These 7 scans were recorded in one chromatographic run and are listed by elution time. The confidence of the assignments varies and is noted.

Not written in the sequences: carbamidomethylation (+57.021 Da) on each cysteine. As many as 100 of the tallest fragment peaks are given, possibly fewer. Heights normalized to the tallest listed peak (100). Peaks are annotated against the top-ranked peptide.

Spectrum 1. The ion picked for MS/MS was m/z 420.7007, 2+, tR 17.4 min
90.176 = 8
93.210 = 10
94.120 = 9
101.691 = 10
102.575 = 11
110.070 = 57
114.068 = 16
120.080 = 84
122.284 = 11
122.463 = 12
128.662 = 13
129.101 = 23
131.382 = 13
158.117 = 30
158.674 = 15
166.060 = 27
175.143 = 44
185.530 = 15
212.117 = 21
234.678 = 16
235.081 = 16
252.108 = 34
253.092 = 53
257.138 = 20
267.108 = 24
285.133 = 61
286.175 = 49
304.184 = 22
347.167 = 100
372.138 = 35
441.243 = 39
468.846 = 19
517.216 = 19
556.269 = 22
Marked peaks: none made
Possible sequences: not identified

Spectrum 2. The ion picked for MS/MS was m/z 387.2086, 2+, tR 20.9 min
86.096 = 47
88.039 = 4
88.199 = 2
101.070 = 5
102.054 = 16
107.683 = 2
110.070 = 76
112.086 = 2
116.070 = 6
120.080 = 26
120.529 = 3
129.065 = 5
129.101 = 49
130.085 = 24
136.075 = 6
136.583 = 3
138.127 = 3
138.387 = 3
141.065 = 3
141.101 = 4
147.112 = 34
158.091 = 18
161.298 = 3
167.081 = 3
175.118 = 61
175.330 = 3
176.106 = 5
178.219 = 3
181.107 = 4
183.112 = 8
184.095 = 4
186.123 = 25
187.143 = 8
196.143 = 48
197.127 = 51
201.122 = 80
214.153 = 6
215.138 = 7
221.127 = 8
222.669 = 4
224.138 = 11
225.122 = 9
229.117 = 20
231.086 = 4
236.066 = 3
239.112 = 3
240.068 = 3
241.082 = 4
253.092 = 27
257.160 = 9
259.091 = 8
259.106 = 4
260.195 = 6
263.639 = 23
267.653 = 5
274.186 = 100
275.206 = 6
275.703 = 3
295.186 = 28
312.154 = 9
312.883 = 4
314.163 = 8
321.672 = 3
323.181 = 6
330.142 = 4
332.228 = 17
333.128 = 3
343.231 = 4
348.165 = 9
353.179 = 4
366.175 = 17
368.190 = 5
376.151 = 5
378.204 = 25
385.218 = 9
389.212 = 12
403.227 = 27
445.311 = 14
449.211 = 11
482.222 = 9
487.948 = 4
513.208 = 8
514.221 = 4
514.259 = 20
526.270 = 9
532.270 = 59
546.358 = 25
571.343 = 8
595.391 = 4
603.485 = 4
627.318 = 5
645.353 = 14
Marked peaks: none made
Possible sequences: unidentified

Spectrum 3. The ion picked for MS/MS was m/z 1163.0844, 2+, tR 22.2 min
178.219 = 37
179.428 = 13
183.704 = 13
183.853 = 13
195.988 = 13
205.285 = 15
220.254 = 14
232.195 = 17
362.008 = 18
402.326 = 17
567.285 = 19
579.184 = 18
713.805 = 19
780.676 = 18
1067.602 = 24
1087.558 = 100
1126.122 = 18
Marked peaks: none made
Possible sequences: unidentified

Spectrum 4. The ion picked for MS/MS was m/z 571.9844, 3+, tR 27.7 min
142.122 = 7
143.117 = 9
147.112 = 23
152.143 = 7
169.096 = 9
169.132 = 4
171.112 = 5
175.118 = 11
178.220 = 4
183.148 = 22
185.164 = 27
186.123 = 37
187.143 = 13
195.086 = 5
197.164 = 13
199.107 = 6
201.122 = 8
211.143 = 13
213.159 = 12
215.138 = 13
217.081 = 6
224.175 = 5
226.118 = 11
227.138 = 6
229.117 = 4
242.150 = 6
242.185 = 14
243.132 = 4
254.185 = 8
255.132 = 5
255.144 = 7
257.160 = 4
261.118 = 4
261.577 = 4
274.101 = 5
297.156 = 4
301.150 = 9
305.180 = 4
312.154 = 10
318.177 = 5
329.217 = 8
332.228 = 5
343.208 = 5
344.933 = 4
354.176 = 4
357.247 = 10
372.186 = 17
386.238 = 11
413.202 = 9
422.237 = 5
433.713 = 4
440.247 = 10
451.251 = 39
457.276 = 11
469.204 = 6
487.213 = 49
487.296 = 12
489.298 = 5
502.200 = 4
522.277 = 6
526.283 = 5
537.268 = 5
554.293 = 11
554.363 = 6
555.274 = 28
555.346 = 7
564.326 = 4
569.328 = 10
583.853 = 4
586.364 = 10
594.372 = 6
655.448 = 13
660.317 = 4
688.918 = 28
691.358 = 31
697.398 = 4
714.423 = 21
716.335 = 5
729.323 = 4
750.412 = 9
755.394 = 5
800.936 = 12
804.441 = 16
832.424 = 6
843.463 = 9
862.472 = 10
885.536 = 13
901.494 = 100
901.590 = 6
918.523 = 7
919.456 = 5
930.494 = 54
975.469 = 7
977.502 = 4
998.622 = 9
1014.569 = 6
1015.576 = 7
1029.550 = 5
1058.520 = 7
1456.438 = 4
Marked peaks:
y1 147.112
a2 187.143
b2 215.138
b3-NH3 312.154
y3 332.228
y6 655.448
b6 716.335
y13 2+ 750.412
y14 2+ 800.936
y8 885.536
y9 998.622
Possible sequences:
* LTNYSHLTEPLLGKK, probability 80%
Likely also present: KLPLSDIASAK (2+, m/z 571.84): b2 242.185, y3 305.180, y5 489.298, y7 691.358, y8 804.441, y9 901.494

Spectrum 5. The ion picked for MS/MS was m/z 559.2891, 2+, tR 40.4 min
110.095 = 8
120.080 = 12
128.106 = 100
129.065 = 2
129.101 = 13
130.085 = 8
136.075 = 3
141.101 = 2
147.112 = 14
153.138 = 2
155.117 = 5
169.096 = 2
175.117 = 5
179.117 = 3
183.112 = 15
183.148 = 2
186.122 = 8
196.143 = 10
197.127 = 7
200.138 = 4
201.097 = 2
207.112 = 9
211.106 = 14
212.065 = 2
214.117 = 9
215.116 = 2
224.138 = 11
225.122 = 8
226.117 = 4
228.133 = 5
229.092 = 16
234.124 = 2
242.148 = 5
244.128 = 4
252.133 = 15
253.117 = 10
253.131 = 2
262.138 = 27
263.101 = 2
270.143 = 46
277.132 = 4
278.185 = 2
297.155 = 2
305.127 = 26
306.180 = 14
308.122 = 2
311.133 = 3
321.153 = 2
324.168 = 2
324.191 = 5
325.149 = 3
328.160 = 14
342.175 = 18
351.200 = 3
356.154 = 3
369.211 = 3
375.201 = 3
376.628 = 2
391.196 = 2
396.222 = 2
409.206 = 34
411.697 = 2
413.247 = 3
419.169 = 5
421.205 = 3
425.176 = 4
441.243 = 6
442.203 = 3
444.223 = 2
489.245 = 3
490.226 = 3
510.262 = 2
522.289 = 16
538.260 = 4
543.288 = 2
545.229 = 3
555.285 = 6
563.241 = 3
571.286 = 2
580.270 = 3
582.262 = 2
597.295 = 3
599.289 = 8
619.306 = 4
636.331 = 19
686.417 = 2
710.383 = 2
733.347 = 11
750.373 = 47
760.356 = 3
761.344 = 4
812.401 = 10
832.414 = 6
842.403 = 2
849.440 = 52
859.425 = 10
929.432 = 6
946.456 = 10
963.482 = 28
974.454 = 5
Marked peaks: none made
Possible sequences: none found

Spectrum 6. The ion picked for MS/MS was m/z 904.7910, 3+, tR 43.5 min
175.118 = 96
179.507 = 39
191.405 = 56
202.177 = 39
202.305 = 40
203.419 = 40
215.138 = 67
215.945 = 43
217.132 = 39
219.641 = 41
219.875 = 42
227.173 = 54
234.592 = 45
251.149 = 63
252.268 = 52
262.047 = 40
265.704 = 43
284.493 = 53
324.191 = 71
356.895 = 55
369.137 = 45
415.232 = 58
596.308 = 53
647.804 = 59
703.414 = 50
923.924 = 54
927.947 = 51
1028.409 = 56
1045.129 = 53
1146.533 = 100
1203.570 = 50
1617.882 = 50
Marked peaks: none made
Possible sequences: unknown

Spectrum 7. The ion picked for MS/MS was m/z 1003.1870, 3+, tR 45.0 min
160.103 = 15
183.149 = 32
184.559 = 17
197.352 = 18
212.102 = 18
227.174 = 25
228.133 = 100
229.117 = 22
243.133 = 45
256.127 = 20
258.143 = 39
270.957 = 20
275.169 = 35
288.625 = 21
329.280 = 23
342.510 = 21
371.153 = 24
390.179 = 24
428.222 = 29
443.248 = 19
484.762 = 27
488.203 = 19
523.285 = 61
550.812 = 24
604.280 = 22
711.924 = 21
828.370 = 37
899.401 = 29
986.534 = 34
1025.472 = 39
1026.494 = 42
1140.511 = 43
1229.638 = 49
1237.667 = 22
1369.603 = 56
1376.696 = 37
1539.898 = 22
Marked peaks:
y2-NH3 258.143
y2 275.169
b3 390.179
b8-H2O 2+ 428.222
int SILE 443.248
b9-H2O 2+ 484.762
y4 523.285
b9 986.534
y9 1025.472
y10 1140.511
y12 1369.603
Possible sequences:
* M[Oxidation]KNPISVSILELAIITQDSNATETFQK, probability 90%
Chemical formula: C131H219N33O45S
Error: -6.4 ppm
Explained intensity: 35%
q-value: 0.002
Protein: Luciferase-like monooxygenase (Fjoh_1983, A5FIF4)
Residues: 1-27

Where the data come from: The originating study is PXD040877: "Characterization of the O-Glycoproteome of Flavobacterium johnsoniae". This sample is of Flavobacterium johnsoniae UW101 origin. Sample details: strain: UW101; material: soluble fraction; extract: SDS-PAGE gel bands, trypsin digest. Digestion protease: trypsin. Recorded on Orbitrap Fusion Lumos.